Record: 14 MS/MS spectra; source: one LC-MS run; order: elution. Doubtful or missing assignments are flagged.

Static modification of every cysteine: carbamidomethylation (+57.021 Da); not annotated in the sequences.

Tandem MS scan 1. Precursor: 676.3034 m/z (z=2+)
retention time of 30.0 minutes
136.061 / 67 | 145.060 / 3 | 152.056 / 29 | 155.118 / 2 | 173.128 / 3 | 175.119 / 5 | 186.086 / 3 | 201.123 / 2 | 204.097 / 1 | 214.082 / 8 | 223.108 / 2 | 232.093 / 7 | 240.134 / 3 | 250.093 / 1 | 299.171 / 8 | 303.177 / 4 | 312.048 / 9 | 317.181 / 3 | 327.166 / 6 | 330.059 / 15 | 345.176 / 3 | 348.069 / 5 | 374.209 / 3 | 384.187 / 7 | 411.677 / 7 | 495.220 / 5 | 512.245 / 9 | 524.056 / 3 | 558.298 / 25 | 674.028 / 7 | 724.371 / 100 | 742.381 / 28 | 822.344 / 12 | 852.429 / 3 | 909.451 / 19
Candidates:
* SGSLGQPS(ph)PSAQR (0.99)
Mods: phosphorylation on S8
Calculated mass: 1350.5929 Da
Error: -0.5 ppm
Peak annotations:
y(7)-H3PO4	724.37
y(5)	558.30
y(9)-H3PO4	909.45
y(7)	822.34
b(6)-H2O	512.25
b(3)-H2O	214.08
int LGQ	299.17
b(3)	232.09
b(5)-H2O	384.19
y(7)++	411.68
b(4)-H2O	327.17
y(1)	175.12
y(2)	303.18
y(8)-H3PO4	852.43
a(4)	317.18
int SL-CO	173.13
y(3)	374.21
b(4)	345.18
b(2)	145.06
int GQ	186.09
int SL	201.12
a(3)	204.10

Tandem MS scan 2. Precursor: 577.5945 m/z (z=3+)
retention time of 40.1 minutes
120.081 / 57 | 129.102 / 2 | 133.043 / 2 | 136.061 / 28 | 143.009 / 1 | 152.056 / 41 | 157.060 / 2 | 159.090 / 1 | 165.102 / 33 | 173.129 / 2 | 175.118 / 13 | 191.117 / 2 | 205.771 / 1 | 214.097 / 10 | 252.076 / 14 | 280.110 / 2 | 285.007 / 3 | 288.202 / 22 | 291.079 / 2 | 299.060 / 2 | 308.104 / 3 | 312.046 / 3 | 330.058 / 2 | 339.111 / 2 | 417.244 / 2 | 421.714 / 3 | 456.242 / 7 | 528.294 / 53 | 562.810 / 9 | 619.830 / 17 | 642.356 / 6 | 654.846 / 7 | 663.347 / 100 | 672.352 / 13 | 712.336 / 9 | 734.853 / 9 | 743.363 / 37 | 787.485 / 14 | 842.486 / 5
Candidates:
* FCSNS(ph)GRLSGPAELR (0.65)
* FCSNSGRLS(ph)GPAELR (0.35)
These differ only in where the modification sits.
Peak annotations (best match):
y(13)-H3PO4++	663.35
imm F	120.08
y(10)++	528.29
y(14)-H3PO4++	743.36
y(2)	288.20
y(12)-H3PO4++	619.83
y(1)	175.12
y(13)++	712.34
y(11)-H3PO4++	562.81
y(6)	642.36
b(2)	308.10
imm C(cam)	133.04
y(3)	417.24
a(2)	280.11

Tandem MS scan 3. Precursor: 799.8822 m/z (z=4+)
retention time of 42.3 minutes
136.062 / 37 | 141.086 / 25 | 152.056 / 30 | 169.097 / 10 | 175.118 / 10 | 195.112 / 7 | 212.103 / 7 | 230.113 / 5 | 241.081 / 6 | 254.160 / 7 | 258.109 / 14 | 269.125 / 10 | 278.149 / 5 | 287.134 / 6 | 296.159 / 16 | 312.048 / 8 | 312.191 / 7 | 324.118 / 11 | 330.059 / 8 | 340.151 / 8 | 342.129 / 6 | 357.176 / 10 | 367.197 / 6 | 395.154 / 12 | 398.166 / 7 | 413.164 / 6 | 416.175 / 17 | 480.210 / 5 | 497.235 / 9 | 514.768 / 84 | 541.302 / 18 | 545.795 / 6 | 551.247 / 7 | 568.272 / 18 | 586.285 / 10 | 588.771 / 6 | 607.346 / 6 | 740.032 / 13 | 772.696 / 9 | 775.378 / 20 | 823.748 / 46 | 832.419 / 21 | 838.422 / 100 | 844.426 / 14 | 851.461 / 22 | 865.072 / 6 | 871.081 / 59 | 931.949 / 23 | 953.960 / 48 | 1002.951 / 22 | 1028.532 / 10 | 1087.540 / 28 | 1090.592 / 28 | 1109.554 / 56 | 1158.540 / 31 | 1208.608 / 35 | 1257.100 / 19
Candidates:
* GTQEVAPPTPLTPTSHTANTS(ph)PRPVSGMER (0.55)
* GTQEVAPPTPLTPTS(ph)HTANTSPRPVSGMER (0.15)
* GTQEVAPPTPLTPT(ph)SHTANTSPRPVSGMER (0.10)
* GTQEVAPPTPLTPTSHT(ph)ANTSPRPVSGMER (0.05)
These differ only in where the modification sits.
Peak annotations (best match):
y(9)++	514.77
y(24)+++	871.08
y(21)-H3PO4++	1109.55
y(18)-H3PO4++	953.96
y(23)-H3PO4++	1208.61
y(21)++	1158.54
y(18)++	1002.95
y(7)	775.38
b(6)-H2O	568.27
b(4)	416.18
int PPT	296.16
int QE	258.11
y(9)	1028.53
y(1)	175.12
int AP	169.10
b(6)	586.29
b(3)-H2O	269.13
int QEV	357.18
y(21)+++	772.70
b(5)-H2O	497.24
int PP	195.11
int TPL	312.19
int PR	254.16
b(4)-H2O	398.17
int TQ-H2O	212.10
int PPTPLT	607.35
b(3)	287.13
int APPT	367.20
int PPT-H2O	278.15
int TQ	230.11

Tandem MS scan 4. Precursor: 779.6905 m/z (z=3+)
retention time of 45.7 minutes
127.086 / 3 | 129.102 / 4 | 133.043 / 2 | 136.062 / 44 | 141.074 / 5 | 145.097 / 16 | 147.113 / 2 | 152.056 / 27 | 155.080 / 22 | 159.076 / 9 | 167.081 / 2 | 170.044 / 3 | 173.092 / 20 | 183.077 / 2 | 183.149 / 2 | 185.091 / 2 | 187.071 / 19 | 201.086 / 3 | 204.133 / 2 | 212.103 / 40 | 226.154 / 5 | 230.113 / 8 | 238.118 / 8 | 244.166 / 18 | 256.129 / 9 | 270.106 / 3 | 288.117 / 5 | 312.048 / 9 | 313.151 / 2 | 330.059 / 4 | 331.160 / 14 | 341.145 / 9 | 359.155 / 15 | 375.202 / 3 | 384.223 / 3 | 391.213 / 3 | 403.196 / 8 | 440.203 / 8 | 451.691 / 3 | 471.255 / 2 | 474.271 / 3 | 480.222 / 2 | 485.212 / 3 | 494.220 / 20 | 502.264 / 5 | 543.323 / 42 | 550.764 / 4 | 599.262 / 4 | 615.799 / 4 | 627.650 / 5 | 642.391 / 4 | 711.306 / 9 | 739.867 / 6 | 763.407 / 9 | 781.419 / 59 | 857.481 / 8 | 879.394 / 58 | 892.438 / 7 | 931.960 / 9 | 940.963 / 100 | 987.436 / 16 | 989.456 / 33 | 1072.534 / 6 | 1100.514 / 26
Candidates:
* ATGEPGTFVCTSHLPAAASAS(ph)PK (0.80)
* ATGEPGTFVCTSHLPAAAS(ph)ASPK (0.20)
These differ only in where the modification sits.
Peak annotations (best match):
y(19)-H3PO4++	940.96
y(9)-H3PO4	781.42
y(9)	879.39
b(3)-H2O	212.10
b(2)-H2O	155.08
b(2)	173.09
int GE	187.07
y(2)	244.17
a(2)	145.10
b(4)	359.16
a(4)	331.16
int PGT	256.13
y(7)	711.31
int TG	159.08
b(4)-H2O	341.15
int PGT-H2O	238.12
int PGTF	403.20
y(9)++	440.20
b(3)	230.11
y(18)-H3PO4++	892.44
y(15)-H3PO4++	739.87
int TGE	288.12
y(2)-H2O	226.15
int PGTFV	502.26
y(1)-H2O	129.10
y(4)-H3PO4	384.22
y(9)-H3PO4++	391.21
int TGE-H2O	270.11
y(5)-H3PO4	471.26
imm C(cam)	133.04
y(1)	147.11

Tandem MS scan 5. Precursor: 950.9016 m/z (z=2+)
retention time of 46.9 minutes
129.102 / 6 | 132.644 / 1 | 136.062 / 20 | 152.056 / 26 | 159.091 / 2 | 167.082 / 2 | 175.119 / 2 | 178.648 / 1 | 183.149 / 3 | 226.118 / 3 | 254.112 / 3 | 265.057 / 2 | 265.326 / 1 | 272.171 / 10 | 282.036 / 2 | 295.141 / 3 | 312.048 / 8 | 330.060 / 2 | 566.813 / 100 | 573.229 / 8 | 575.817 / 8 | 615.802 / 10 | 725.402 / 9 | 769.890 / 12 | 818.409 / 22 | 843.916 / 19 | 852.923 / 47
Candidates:
* S(ph)PSFGDPQLS(ph)PEARPR (0.90)
Mods: phosphorylation on S1 and phosphorylation on S10
Calculated mass: 1899.7918 Da
Error: -1.6 ppm
Peak annotations:
y(10)-H3PO4++	566.81
y(15)-H3PO4++	818.41
y(14)-H3PO4++	769.89
y(10)++	615.80
y(2)	272.17
y(6)	725.40
b(6)-H3PO4	573.23
b(3)-H3PO4	254.11
int PQ	226.12
b(2)	265.06
b(2)-H3PO4	167.08
y(1)	175.12

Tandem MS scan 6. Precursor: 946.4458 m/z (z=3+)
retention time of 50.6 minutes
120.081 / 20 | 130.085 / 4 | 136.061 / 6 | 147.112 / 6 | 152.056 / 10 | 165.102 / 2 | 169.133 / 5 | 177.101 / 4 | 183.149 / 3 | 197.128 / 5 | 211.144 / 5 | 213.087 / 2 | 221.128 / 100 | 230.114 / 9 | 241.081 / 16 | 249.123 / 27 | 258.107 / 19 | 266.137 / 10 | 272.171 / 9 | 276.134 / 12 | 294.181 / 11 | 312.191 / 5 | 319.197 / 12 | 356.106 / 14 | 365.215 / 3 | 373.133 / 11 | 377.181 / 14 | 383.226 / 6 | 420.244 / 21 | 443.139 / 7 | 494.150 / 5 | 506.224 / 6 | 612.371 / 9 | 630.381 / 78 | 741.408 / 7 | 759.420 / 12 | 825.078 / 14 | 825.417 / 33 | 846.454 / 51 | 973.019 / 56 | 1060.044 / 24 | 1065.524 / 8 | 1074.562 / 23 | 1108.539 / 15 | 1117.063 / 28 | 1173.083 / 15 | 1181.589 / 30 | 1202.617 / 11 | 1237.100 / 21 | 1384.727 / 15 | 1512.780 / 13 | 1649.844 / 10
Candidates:
* TFQEDSSPVVHQS(ph)LQEVSEPLTATK (0.99)
Mods: phosphorylation on S13
Calculated mass: 2836.3168 Da
Error: -0.4 ppm
Peak annotations:
a(2)	221.13
y(6)	630.38
y(18)-H3PO4++	973.02
y(8)	846.45
b(2)	249.12
y(20)-H3PO4++	1060.04
y(10)	1074.56
y(4)	420.24
imm F	120.08
int QE	258.11
y(13)-H3PO4	1384.73
b(3)	377.18
y(14)-H3PO4	1512.78
int FQ	276.13
y(7)	759.42
y(3)	319.20
int PLT-H2O	294.18
y(11)	1202.62
int QED	373.13
y(15)-H3PO4	1649.84
int QE-CO	230.11
y(6)-H2O	612.37
y(19)++	1065.52
y(7)-H2O	741.41
int SPVV	383.23
y(1)	147.11
b(4)	506.22
int PV	197.13
int PV-CO	169.13
int PLT	312.19
int PL	211.14
y(1)-NH3	130.09
int PL-CO	183.15

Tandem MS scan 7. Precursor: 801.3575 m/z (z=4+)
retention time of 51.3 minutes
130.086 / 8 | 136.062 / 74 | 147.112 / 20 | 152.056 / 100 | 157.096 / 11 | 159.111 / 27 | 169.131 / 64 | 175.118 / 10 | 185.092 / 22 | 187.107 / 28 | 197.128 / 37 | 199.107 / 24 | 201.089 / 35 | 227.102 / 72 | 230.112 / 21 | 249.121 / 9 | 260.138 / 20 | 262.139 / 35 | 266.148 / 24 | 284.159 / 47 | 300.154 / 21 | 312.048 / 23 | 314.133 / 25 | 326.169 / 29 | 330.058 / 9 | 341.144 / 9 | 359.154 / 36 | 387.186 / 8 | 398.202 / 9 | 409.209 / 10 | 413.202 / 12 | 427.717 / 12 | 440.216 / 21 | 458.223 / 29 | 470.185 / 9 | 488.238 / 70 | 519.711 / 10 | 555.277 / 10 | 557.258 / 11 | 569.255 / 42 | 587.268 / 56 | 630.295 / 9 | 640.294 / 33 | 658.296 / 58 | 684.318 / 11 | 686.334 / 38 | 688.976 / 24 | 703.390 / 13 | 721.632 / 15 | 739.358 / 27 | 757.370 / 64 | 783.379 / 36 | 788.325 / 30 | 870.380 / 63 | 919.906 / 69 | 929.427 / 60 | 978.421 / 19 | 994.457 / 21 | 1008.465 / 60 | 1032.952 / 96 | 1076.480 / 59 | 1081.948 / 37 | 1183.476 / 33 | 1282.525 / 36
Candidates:
* VSAEAEVAPVSPEVTQEVVEEHCAS(ph)PEDK (0.99)
Mods: phosphorylation on S25
Calculated mass: 3201.4061 Da
Error: -1.6 ppm
Peak annotations:
y(18)-H3PO4++	1032.95
int PE	227.10
y(4)	488.24
y(16)-H3PO4++	919.91
b(8)	757.37
int PV-CO	169.13
y(15)-H3PO4++	870.38
y(19)-H3PO4++	1076.48
b(6)	587.27
int PVS	284.16
b(6)-H2O	569.26
b(7)	686.33
y(18)++	1081.95
int PV	197.13
int TQE	359.15
y(11)-H3PO4	1282.53
y(2)	262.14
y(10)-H3PO4	1183.48
y(7)-H3PO4	788.33
b(5)	458.22
int PEV	326.17
b(2)	187.11
a(2)	159.11
b(8)-H2O	739.36
int SPE	314.13
int PVS-H2O	266.15
int PE-CO	199.11
int SP	185.09
int AEV	300.15
b(5)-H2O	440.22
int TQ	230.11
y(1)	147.11
y(18)+++	721.63
int VSPE	413.20
int SP-CO	157.10
int PEVTQE	684.32
y(5)-H3PO4	557.26
int PEVTQ	555.28
int TQE-H2O	341.14
b(4)	387.19
y(1)-NH3	130.09

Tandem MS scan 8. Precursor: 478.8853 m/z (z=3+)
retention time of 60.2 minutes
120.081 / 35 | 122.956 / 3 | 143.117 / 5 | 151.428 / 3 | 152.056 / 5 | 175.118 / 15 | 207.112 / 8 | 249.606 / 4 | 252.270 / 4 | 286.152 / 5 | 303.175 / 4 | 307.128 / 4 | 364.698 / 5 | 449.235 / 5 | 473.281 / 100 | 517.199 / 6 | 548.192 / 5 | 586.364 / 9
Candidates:
* S(ph)FSADNFIGIQR (0.50)
* SFS(ph)ADNFIGIQR (0.40)
These differ only in where the modification sits.
Peak annotations (best match):
y(4)	473.28
imm F	120.08
y(1)	175.12
y(5)	586.36
y(2)-NH3	286.15
y(2)	303.18

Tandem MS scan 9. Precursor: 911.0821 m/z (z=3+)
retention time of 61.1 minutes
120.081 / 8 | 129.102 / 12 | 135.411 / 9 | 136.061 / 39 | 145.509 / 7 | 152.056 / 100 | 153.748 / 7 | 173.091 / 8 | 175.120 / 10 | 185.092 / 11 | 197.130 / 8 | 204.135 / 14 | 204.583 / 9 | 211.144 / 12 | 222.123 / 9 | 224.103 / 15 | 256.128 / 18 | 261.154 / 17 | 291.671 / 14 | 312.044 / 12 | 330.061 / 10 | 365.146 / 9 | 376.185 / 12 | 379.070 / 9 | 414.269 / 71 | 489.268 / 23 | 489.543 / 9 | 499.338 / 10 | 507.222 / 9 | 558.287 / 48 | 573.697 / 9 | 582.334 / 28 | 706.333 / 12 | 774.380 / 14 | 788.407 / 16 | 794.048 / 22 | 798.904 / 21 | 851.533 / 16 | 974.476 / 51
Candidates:
* TGNAYLTAELST(ph)PDGSVADGEILDNK (0.25)
* TGNAYLTAELSTPDGS(ph)VADGEILDNK (0.15)
* TGNAYLTAELS(ph)TPDGSVADGEILDNK (0.10)
* TGNAYLT(ph)AELSTPDGSVADGEILDNK (0.05)
These differ only in where the modification sits.
Peak annotations (best match):
y(9)	974.48
y(4)	489.27
y(2)	261.15
y(7)	788.41
b(8)-H2O	774.38
y(1)-H2O	129.10
y(3)	376.19
y(14)-H2O++	706.33
b(5)	507.22

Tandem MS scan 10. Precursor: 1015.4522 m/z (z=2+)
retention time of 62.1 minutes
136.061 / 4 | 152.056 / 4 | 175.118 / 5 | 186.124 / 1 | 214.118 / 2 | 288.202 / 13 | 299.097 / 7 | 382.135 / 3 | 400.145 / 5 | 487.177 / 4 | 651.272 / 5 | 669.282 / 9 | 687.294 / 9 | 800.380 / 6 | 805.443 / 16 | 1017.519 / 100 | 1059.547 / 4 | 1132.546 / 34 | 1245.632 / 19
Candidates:
* GS(ph)GDTSSLIDPDTSLSELR (0.65)
* GSGDT(ph)SSLIDPDTSLSELR (0.15)
* GSGDTS(ph)SLIDPDTSLSELR (0.10)
* GSGDTSS(ph)LIDPDTSLSELR (0.10)
These differ only in where the modification sits.
Peak annotations (best match):
y(9)	1017.52
y(10)	1132.55
y(11)	1245.63
y(7)	805.44
y(2)	288.20
b(8)-H3PO4	687.29
b(4)-H3PO4	299.10
b(9)-H3PO4	800.38
y(1)	175.12
b(5)-H3PO4	400.15
b(6)-H3PO4	487.18

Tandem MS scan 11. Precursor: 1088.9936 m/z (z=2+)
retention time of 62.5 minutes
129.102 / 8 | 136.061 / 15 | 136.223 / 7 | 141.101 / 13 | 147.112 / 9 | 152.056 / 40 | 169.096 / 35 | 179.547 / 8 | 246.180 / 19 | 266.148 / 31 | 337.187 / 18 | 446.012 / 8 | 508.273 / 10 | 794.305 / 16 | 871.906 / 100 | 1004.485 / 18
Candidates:
* APPAPGPASGGS(ph)GEVDELFDVK (0.45)
* APPAPGPAS(ph)GGSGEVDELFDVK (0.45)
These differ only in where the modification sits.
Peak annotations (best match):
y(18)-H3PO4++	871.91
b(2)	169.10
b(3)	266.15
y(2)	246.18
b(4)	337.19
y(21)-H3PO4++	1004.49
a(2)	141.10
y(4)	508.27
y(1)	147.11
y(1)-H2O	129.10

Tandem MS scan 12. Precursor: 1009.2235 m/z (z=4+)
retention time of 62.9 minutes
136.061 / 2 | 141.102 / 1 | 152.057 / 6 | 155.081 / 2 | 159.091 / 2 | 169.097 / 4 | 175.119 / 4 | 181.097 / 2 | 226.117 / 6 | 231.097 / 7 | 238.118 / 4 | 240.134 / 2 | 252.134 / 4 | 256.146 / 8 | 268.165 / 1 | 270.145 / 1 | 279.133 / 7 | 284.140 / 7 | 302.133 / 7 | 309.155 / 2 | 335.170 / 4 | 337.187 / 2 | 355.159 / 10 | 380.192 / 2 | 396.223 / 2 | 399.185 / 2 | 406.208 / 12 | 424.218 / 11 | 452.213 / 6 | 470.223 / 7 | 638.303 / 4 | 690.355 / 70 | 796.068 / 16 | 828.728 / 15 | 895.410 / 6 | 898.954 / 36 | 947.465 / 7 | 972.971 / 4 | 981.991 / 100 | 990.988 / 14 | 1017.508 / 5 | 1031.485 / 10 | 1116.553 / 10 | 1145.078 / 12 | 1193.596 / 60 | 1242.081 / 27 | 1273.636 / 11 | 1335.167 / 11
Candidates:
* TEAPAPASSTPQEPWPGPTAPS(ph)PTSRPPWAVDPAFAER (0.90)
Mods: phosphorylation on S22
Calculated mass: 4032.8684 Da
Error: -0.9 ppm
Peak annotations:
y(18)-H3PO4++	981.99
y(6)	690.36
y(23)-H3PO4++	1193.60
y(16)++	898.95
y(23)+++	828.73
y(22)-H3PO4++	1145.08
int PAPAS	424.22
y(25)-H3PO4++	1335.17
int PQE	355.16
y(21)-H3PO4++	1116.55
b(2)	231.10
int PW	284.14
b(3)	302.13
b(5)	470.22
int PQ	226.12
b(5)-H2O	452.21
b(10)-H2O	895.41
y(19)-H3PO4++	1017.51
int AP	169.10
int PGP	252.13
y(1)	175.12
b(4)	399.19
int PG	155.08
int APAP	337.19
imm W	159.09
int APA	240.13
int AP-CO	141.10
int PTA	270.15

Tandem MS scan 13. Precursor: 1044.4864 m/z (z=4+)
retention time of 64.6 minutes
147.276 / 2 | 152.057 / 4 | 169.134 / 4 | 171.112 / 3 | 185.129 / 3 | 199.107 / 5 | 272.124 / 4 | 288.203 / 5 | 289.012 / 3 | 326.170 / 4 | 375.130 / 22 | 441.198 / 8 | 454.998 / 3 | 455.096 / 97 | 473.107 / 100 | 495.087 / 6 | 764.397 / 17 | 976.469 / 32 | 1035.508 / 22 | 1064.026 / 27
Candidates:
* LAEAPS(ph)PAPTPSPTPVEDLGPQTSTSPGRLS(ph)PDFAEELR (0.10)
* LAEAPSPAPTPS(ph)PTPVEDLGPQTSTSPGRLS(ph)PDFAEELR (0.10)
* LAEAPS(ph)PAPTPSPTPVEDLGPQTSTS(ph)PGRLSPDFAEELR (0.05)
* LAEAPSPAPTPS(ph)PTPVEDLGPQTSTS(ph)PGRLSPDFAEELR (0.05)
These differ only in where the modification sits.
Peak annotations (best match):
y(8)	976.47
y(20)-H3PO4++	1064.03
y(19)-H3PO4++	1035.51
y(6)	764.40
int PVED	441.20
y(2)	288.20
int PVE	326.17
int AEA	272.12
b(2)	185.13

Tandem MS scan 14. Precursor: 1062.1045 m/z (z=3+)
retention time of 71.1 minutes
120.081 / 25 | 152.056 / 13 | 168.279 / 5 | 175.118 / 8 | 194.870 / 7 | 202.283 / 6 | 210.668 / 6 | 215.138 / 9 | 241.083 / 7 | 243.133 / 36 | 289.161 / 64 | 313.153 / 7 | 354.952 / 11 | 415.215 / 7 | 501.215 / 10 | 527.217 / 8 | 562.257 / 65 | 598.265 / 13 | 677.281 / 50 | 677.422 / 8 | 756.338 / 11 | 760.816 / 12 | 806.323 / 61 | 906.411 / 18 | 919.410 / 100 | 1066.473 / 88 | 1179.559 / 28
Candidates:
* LEEEPSASS(ph)PQYACDFNLFLEDSADNR (0.65)
* LEEEPSAS(ph)SPQYACDFNLFLEDSADNR (0.15)
* LEEEPSASSPQY(ph)ACDFNLFLEDSADNR (0.05)
These differ only in where the modification sits.
Peak annotations (best match):
y(8)	919.41
y(9)	1066.47
y(5)	562.26
y(2)	289.16
y(7)	806.32
y(6)	677.28
b(2)	243.13
y(10)	1179.56
imm F	120.08
b(5)	598.27
b(7)	756.34
b(4)	501.22
a(2)	215.14
y(1)	175.12

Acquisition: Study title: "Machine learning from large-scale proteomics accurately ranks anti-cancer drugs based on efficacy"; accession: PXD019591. Material from Homo sapiens was analysed. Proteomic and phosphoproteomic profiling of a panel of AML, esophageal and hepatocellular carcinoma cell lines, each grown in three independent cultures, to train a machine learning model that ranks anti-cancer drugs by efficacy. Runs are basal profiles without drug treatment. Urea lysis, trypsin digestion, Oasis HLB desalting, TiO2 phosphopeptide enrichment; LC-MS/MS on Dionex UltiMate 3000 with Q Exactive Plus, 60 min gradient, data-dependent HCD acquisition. Conditions of this sample: material: cancer cell line. Proteins were digested with trypsin. These spectra were measured on Q Exactive Plus.